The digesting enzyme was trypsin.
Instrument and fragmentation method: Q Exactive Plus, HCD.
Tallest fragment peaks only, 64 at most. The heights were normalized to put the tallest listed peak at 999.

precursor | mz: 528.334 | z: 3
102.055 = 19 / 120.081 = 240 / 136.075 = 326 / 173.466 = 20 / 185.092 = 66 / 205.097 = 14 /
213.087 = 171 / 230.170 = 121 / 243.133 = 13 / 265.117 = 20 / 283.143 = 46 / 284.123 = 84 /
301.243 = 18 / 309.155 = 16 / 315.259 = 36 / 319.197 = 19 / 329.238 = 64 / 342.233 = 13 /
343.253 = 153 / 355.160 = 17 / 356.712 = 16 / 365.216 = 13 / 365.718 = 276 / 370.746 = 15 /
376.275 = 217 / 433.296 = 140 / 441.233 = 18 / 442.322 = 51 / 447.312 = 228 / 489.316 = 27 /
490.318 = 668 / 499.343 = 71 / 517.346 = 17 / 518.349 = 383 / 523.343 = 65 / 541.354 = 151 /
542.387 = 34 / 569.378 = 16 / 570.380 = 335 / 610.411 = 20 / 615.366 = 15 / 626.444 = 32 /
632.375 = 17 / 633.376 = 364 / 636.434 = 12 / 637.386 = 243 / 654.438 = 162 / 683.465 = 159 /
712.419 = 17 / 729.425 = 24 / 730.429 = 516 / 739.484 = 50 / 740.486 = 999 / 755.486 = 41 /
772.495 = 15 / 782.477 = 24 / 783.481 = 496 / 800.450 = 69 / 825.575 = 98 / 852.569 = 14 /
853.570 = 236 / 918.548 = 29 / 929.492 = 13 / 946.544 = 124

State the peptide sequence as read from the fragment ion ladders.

The 3+ precursor ion, m/z 528.334, has neutral mass 1581.980 Da.

y ladder from the C-terminus, baseline water + proton = 19.018:
y1 376.275: +357.257 = K(+229.16)
y2 447.312: +71.037 = A
y3 518.349: +71.037 = A
y4 633.376: +115.027 = D
y5 730.429: +97.053 = P
From: last y ion; to: whole peptide (MH+); difference: 852.56 = a gap, left open

In the b series, reading runs from the N-terminus and begins at a proton (1.007):
b1 329.238: +328.231 = V with the terminal +229.16
b2 442.322: +113.084 = L/I
b3 499.343: +57.021 = G
b4 570.380: +71.037 = A
b5 683.465: +113.085 = L/I
b6 740.486: +57.021 = G
b7 853.570: +113.084 = L/I

The spectrum matches [+229.1629]-VLGALGLPDAAK[+229.1629], whose calculated mass is 1581.986 Da. The ladders do not distinguish L from I.

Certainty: 99%
Labelled peaks:
740.486 → b6+
730.429 → y5+
518.349 → y3+
633.376 → y4+
570.380 → b4+
365.718 → y5++
853.570 → b7+
447.312 → y2+
376.275 → y1+
213.087 → int(PD)
683.465 → b5+
230.170 → tag ion
825.575 → a7+
284.123 → int(PDA)
499.343 → b3+
185.092 → int(PD-CO)
329.238 → b1+
442.322 → b2+
542.387 → a4+
301.243 → a1+
355.160 → int(PDAA)
712.419 → y5-H2O+
356.712 → y5-H2O++
615.366 → y4-H2O+
Another precursor seems to contribute: [+229.1629]-IPTIEYFGGK[+229.1629] [z=3] - y2+ 433.296, y3+ 490.318, b3+ 541.354, y4+ 637.386, b4+ 654.438, b5+ 783.481, y5+ 800.450, y6+ 929.492, b6+ 946.544